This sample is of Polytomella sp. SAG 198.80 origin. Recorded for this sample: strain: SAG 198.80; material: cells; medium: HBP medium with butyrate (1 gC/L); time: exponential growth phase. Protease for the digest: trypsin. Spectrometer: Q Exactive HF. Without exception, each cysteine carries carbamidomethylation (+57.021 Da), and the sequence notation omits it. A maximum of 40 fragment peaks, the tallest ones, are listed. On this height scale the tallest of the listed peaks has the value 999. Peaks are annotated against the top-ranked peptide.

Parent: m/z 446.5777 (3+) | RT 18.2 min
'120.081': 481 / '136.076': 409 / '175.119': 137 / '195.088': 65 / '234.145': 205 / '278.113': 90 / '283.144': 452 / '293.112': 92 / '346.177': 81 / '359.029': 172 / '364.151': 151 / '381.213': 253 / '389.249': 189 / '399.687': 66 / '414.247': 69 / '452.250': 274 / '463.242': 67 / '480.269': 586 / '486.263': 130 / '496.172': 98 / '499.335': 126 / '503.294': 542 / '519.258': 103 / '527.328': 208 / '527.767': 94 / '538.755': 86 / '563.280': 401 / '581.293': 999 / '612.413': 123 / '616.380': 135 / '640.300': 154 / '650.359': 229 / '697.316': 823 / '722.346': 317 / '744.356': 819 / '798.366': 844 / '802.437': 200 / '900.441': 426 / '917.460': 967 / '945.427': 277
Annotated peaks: 175.119 -> y1; 389.249 -> y3; 503.294 -> y4; 616.380 -> y5; 802.437 -> y7; 917.460 -> y8; 527.767 -> y9^2; 722.346 -> b7; 486.263 -> y4-17; 900.441 -> y8-17; 519.258 -> b5-17
Peptide call: LLGHN[+0.9840]GEINTLR [confident]
Elemental formula: C57H96N18O19 | Precursor error: +1.0 ppm | Share of listed intensity explained: 27% | Cleavages seen: 7 of 11 | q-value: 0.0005 | Order taken from the database: L1-G3, G6-E7, T10-L11